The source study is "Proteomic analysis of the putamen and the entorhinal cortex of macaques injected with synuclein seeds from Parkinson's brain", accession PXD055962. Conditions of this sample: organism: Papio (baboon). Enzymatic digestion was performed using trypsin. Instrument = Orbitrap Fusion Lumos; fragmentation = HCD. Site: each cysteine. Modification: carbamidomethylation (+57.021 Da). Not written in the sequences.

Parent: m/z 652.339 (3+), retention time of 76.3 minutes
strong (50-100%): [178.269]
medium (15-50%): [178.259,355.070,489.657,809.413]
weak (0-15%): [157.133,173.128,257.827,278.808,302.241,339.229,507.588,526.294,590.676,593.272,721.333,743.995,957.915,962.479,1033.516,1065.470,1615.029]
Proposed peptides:
1) ALGAAAAGPELAQLQEMWK 90%
PTMs: none | Elemental formula: C87H139N23O26S | Calculated mass: 1953.9982 Da | Intensity explained: 25% | Cleavages seen: 6 of 18
Fragment assignments: 809.413: b10, 721.333: y5, 526.294: b7, 157.133: a2, 1033.516: y8, 593.272: y4, 962.479: y7